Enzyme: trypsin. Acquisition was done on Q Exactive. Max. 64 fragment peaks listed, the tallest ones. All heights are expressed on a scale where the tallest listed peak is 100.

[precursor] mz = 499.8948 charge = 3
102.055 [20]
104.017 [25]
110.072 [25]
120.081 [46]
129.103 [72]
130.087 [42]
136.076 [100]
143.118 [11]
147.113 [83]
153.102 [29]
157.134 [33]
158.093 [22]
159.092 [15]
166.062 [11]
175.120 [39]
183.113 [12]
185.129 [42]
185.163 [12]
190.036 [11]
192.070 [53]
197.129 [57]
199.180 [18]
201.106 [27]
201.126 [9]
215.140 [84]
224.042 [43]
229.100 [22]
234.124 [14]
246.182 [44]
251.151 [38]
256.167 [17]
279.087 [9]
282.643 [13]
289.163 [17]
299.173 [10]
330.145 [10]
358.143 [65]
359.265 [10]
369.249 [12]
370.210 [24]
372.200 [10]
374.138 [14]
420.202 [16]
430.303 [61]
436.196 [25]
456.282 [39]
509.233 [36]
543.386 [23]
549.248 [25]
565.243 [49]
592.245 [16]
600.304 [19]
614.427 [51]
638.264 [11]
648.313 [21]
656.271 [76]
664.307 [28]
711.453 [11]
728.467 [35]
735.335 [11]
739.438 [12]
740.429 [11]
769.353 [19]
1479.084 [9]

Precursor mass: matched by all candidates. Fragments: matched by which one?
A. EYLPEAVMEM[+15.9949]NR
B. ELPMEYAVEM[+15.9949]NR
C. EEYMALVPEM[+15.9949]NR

Candidate B: ELPMEYAVEM[+15.9949]NR. Match counts for b and y ions: 4 for A, 6 for B and 4 for C.

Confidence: 90%
Next best: ELPM[+15.9949]EYAVEMNR (10%)
Peak annotations (first sequence): a1 102.055 | Imm-Y 136.076 | y1-NH3 158.093 | y1 175.120 | a2 215.140 | y2 289.163 | PME internal 358.143 | y3-CH4SO 372.200 | y3 436.196 | y4 565.243 | PMEYA internal 592.245 | y5 664.307 | y6 735.335